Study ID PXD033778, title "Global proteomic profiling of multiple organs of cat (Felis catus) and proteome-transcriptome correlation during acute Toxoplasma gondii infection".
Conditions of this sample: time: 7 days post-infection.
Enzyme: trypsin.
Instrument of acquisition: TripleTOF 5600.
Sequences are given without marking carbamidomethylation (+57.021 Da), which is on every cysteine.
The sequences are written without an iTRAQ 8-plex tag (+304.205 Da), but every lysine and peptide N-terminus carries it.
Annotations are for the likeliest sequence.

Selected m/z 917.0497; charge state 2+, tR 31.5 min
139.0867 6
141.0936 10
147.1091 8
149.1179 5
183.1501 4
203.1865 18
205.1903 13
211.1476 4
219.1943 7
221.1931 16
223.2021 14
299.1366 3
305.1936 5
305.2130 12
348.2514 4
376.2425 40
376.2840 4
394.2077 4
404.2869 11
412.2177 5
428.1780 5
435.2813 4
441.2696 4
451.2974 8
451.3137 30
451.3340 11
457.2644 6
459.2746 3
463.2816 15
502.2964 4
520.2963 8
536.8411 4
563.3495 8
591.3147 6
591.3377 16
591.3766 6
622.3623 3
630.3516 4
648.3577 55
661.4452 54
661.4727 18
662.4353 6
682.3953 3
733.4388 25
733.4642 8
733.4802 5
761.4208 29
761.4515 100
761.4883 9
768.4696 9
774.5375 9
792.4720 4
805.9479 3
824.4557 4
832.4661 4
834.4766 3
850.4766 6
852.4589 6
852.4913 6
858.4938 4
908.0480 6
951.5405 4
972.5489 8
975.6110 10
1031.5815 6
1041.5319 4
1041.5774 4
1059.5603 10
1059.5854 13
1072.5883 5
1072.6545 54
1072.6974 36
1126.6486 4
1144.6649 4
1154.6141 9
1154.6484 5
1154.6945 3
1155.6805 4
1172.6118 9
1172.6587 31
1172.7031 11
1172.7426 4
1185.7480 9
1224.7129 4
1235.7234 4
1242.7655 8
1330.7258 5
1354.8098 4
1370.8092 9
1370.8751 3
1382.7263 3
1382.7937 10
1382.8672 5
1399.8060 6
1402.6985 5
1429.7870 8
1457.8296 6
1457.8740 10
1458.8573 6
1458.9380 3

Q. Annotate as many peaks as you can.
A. 451.31 y1 | 661.45 y3 | 774.54 y4 | 975.61 y7 | 1072.65 y8 | 536.84 y8 2+ | 1185.75 y9 | 1242.77 y10 | 1370.81 y12 | 1457.87 y13 | 376.24 b1 | 463.28 b2 | 520.30 b3 | 591.34 b4 | 648.36 b5 | 761.45 b6 | 858.49 b7 | 972.55 b9 | 1059.59 b10 | 1172.66 b11 | 1382.79 b13 | 502.30 b3-H2O | 630.35 b5-H2O | 1041.58 b10-H2O | 1154.65 b11-H2O | 348.25 a1 | 435.28 a2 | 1031.58 a10 | 1144.66 a11 | 908.05 p-H2O 2+ | 299.14 PGGS internal | 412.22 PGGSL internal | 305.21 whole tag

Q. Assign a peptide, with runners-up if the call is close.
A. {"ASGAGLPGGSLPIK": "secure"}